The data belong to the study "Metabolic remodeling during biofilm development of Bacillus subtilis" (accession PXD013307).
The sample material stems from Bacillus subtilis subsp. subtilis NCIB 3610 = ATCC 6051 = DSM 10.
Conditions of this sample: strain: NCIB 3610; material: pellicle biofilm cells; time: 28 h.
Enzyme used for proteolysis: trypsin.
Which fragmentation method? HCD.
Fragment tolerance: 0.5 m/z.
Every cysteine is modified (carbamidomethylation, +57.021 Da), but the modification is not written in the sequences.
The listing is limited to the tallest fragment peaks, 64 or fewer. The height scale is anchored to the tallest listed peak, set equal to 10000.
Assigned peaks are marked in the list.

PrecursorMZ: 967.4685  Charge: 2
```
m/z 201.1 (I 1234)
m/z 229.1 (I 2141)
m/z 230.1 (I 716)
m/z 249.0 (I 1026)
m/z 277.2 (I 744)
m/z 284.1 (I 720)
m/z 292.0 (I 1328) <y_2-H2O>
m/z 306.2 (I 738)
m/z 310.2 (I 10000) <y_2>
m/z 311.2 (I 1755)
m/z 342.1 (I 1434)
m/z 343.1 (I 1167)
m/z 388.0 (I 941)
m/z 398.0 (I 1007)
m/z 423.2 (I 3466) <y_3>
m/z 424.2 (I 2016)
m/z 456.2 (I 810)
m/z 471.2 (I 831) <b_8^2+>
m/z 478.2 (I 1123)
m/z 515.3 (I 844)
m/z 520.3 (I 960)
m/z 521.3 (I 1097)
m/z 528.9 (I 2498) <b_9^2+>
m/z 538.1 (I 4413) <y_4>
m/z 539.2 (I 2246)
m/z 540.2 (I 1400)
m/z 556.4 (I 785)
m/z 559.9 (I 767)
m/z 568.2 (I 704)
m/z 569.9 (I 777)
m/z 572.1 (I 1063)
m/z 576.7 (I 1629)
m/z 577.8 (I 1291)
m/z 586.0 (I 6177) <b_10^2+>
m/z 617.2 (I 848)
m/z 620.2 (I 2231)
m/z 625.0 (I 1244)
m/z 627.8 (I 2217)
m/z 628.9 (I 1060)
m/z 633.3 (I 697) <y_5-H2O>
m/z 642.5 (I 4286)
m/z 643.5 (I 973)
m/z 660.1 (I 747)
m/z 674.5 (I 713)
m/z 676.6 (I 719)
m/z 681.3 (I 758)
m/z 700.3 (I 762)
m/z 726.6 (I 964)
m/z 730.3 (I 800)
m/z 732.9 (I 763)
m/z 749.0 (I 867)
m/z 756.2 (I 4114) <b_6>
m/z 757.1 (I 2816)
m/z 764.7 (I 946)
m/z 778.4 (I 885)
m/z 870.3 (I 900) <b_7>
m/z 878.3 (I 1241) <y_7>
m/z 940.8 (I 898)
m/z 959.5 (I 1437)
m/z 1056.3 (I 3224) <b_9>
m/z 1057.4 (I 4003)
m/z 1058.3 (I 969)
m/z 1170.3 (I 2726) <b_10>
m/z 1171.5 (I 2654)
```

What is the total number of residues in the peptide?
It has 16 residues.

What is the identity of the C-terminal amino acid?
Lysine, symbol K.

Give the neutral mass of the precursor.
With 1.00728 as the proton mass, (m/z − 1.00728) × 2 = 1932.922 Da.

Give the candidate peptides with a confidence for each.
YGYRTDNADNLIDLYK (confident)